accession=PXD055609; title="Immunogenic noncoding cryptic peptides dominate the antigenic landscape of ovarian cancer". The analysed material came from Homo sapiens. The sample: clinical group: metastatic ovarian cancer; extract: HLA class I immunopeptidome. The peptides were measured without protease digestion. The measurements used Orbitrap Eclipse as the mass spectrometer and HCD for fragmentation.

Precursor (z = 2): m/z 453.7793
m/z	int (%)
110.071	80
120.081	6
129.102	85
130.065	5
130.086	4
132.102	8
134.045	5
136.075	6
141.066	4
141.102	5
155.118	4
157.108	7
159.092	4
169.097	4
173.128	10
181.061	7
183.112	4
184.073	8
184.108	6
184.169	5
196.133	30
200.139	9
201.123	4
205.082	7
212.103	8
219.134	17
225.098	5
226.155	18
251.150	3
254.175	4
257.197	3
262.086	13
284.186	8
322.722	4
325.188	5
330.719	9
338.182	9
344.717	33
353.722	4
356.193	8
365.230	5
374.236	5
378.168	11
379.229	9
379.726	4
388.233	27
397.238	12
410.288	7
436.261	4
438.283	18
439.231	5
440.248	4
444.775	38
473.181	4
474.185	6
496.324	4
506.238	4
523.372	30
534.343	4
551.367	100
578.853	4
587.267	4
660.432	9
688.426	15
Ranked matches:
#1 RPAILHSL (confidence 90%)
Elemental formula: C41H71N13O10 | Mass error: -0.7 ppm | Cleavages seen: 4 of 7 | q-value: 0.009 | Measured neutral mass: 905.544 Da
Peak identities: y_1 132.10, y_2 219.13, y_3 356.19, b_4 438.28, b_5 551.37, b_6 688.43, b_6(2+) 344.72, b_7(2+) 388.23, y_2-H2O 201.12, y_3-H2O 338.18, b_5-NH3 534.34, b_7-H2O(2+) 379.23, a_4 410.29, a_5 523.37, a_6 660.43, precursor-H2O(2+) 444.78, internal PA-CO 141.10, internal PA 169.10, internal HS 225.10, internal LH 251.15, imm(H) 110.07